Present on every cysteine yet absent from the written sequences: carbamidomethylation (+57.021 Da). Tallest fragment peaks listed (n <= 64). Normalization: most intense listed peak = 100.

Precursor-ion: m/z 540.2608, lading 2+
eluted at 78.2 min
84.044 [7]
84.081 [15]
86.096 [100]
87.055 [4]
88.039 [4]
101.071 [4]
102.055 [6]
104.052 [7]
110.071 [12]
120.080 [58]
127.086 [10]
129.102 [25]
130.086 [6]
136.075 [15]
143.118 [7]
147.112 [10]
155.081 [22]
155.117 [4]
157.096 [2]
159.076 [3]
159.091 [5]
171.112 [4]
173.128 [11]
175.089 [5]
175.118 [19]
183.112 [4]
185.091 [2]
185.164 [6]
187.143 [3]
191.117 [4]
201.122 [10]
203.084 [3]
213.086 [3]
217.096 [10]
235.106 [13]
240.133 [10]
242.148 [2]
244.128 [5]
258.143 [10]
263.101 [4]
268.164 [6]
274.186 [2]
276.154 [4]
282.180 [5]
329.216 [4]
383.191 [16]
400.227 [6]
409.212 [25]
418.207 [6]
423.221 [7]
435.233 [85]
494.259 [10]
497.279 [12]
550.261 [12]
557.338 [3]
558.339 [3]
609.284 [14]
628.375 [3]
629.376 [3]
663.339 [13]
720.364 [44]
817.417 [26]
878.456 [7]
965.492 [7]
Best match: FDPGLDPYR - confident, 99%
Mass error: -1.2 ppm | Intensity explained: 64% | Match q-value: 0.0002 | Source protein: Uncharacterized protein (MEDL_9499, A0A8S3QJ12) | Location: 620-628 | Neutral mass: 1078.507 Da
Explained peaks:
84.044 [7] [n/a]
84.081 [15] [n/a]
86.096 [100] [imm. L/I]
87.055 [4] [n/a]
88.039 [4] [imm. D]
101.071 [4] [n/a]
102.055 [6] [n/a]
104.052 [7] [n/a]
110.071 [12] [n/a]
120.080 [58] [imm. F]
127.086 [10] [PG-CO internal]
129.102 [25] [n/a]
130.086 [6] [n/a]
136.075 [15] [imm. Y]
143.118 [7] [GL-CO internal]
147.112 [10] [n/a]
155.081 [22] [PG internal]
155.117 [4] [n/a]
157.096 [2] [n/a]
159.076 [3] [n/a]
159.091 [5] [n/a]
171.112 [4] [GL internal]
173.128 [11] [n/a]
175.089 [5] [n/a]
175.118 [19] [y1]
183.112 [4] [n/a]
185.091 [2] [DP-CO internal]
185.164 [6] [n/a]
187.143 [3] [n/a]
191.117 [4] [n/a]
201.122 [10] [n/a]
203.084 [3] [n/a]
213.086 [3] [DP internal]
217.096 [10] [n/a]
235.106 [13] [a2]
240.133 [10] [n/a]
242.148 [2] [n/a]
244.128 [5] [n/a]
258.143 [10] [n/a]
263.101 [4] [b2]
268.164 [6] [PGL internal]
274.186 [2] [n/a]
276.154 [4] [n/a]
282.180 [5] [n/a]
329.216 [4] [n/a]
383.191 [16] [DPGL internal]
400.227 [6] [n/a]
409.212 [25] [y7^2]
418.207 [6] [y3-NH3]
423.221 [7] [n/a]
435.233 [85] [y3]
494.259 [10] [n/a]
497.279 [12] [n/a]
550.261 [12] [y4]
557.338 [3] [n/a]
558.339 [3] [n/a]
609.284 [14] [n/a]
628.375 [3] [n/a]
629.376 [3] [n/a]
663.339 [13] [y5]
720.364 [44] [y6]
817.417 [26] [y7]
878.456 [7] [n/a]
965.492 [7] [n/a]

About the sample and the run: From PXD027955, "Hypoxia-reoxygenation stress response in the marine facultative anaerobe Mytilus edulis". Sample: Mytilus edulis. The sample: material: digestive gland mitochondria; extract: phosphoprotein enrichment; treatment: hypoxia-reoxygenation (10 min anoxia, 15 min reoxygenation). Proteolytic enzyme: trypsin. The mass spectrometer was Q Exactive.